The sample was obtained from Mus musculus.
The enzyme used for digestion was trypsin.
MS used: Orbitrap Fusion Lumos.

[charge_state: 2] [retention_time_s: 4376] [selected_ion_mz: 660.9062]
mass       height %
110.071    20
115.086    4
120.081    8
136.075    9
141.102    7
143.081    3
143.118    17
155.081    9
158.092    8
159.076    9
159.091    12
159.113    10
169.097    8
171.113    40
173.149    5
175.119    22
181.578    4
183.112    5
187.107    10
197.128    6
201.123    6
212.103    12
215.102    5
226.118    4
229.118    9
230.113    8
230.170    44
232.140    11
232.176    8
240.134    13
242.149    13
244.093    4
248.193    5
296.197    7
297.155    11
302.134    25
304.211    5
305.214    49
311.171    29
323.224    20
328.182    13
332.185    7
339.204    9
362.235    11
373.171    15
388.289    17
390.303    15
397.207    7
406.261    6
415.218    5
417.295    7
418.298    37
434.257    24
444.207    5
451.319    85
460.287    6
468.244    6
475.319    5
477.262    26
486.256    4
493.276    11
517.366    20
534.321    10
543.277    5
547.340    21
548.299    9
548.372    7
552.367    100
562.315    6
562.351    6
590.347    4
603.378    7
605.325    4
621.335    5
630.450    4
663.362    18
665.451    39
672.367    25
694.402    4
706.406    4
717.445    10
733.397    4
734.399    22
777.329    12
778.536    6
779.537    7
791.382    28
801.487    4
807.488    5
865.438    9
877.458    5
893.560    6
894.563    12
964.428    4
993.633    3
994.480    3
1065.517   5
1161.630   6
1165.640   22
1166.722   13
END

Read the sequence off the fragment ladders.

The precursor has m/z 660.9062 and charge 2+, which gives a neutral mass of 1319.798 Da.

y series, C-terminal end first, starting from the mass of water plus a proton (19.018):
y1 451.319: +432.301 = K(+304.21)
y2 552.367: +101.048 = T
y3 665.451: +113.084 = L/I
y4 778.536: +113.085 = L/I
y5 893.560: +115.024 = D
End of the y ladder to MH+: 427.25 = a stretch that the mass alone does not identify

b ions read from the N-terminal end; the starting point is a proton (1.007):
b2 171.113: +170.106 = a gap that may be A + V, or G + L/I (this step gives no order)
b3 242.149: +71.036 = A
b ion 543.277: +301.128 = a stretch that the mass alone does not identify

Between the cleavages of b 242.149 and y 893.560, by the precursor mass: 186.10 = a gap that may be S + V (this step gives no order)

These steps get as far as [170.106 Da]A[186.10 Da]DLLTK[TMTpro], leaving the gaps open. Any L could be I.

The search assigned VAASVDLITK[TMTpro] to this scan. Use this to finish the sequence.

Gap 170.106 -> VA (170.106)
Gap 186.10 -> SV (186.100)
Its calculated mass is 1319.799 Da, and the precursor gives 1319.798.

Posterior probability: 0.99
Assignments: 552.367 (y2) | 451.319 (y1) | 305.214 (intact tag) | 171.113 (b2) | 665.451 (y3) | 311.171 (b4-H2O) | 302.134 (int SVD) | 143.118 (a2) | 373.171 (int ASVD) | 242.149 (b3) | 212.103 (int AAS-H2O) | 230.113 (int AAS) | 778.536 (y4) | 893.560 (y5) | 415.218 (int SVDL) | 543.277 (b6)